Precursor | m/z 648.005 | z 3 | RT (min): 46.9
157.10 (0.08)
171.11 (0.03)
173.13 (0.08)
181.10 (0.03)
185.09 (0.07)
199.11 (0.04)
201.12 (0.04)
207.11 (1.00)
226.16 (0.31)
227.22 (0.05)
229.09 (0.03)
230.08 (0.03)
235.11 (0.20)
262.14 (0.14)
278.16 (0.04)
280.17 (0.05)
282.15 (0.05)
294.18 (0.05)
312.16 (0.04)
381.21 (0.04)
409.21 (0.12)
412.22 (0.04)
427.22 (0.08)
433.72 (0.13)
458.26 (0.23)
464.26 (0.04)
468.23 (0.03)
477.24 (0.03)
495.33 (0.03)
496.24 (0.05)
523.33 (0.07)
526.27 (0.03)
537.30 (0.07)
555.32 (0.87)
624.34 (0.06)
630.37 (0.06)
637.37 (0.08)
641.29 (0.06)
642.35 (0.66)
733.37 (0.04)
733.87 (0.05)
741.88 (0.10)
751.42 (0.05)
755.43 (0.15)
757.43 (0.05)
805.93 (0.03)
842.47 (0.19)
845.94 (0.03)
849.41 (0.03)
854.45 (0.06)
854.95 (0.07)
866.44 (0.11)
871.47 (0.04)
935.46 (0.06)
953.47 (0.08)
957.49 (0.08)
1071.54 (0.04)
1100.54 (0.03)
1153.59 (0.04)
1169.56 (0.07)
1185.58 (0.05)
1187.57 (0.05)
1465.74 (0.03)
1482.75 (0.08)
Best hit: AYPKPTVNNN[+0.9840]SISPPVDK - probable, 95%
Chemical formula: C86H136N22O29; Share of listed intensity explained: 86%; From protein: Eukaryotic translation initiation factor 4E-binding protein 1 (eif4ebp1, Q6PFS8); Measured neutral mass: 1940.993 Da
What each peak is:
157.10 (0.08) = int. SP-CO
171.11 (0.03) = int. PT-CO
173.13 (0.08) = int. TV-CO
181.10 (0.03) = int. PT-H2O
185.09 (0.07) = int. SP
199.11 (0.04) = int. PT
201.12 (0.04) = int. TV
207.11 (1.00) = a2
226.16 (0.31) = int. PK
227.22 (0.05) = none
229.09 (0.03) = int. NN
230.08 (0.03) = int. NN[+0.9840]
235.11 (0.20) = b2
262.14 (0.14) = y2
278.16 (0.04) = y5²⁺
280.17 (0.05) = none
282.15 (0.05) = int. SPP
294.18 (0.05) = int. PPV
312.16 (0.04) = int. PVD
381.21 (0.04) = int. SPPV
409.21 (0.12) = int. PPVD
412.22 (0.04) = int. PTVN
427.22 (0.08) = none
433.72 (0.13) = none
458.26 (0.23) = y4
464.26 (0.04) = none
468.23 (0.03) = none
477.24 (0.03) = none
495.33 (0.03) = none
496.24 (0.05) = none
523.33 (0.07) = int. PKPTV
526.27 (0.03) = int. PTVNN
537.30 (0.07) = y5-H2O
555.32 (0.87) = y5
624.34 (0.06) = y6-H2O
630.37 (0.06) = none
637.37 (0.08) = int. PKPTVN
641.29 (0.06) = int. PTVNNN[+0.9840]
642.35 (0.66) = y6
733.37 (0.04) = y14-NH3²⁺
733.87 (0.05) = b14-H2O²⁺
741.88 (0.10) = y14²⁺
751.42 (0.05) = none
755.43 (0.15) = y7
757.43 (0.05) = b7
805.93 (0.03) = y15²⁺
842.47 (0.19) = y8
845.94 (0.03) = y16-NH3²⁺
849.41 (0.03) = none
854.45 (0.06) = y16²⁺
854.95 (0.07) = y16²⁺ iso1
866.44 (0.11) = none
871.47 (0.04) = b8
935.46 (0.06) = none
953.47 (0.08) = none
957.49 (0.08) = y9
1071.54 (0.04) = y10
1100.54 (0.03) = b10
1153.59 (0.04) = none
1169.56 (0.07) = b11-H2O
1185.58 (0.05) = y11
1187.57 (0.05) = b11
1465.74 (0.03) = none
1482.75 (0.08) = y14

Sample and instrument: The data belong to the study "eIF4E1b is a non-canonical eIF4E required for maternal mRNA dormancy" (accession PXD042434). Biological source: Danio rerio. Digested with trypsin. Precursors were fragmented using HCD.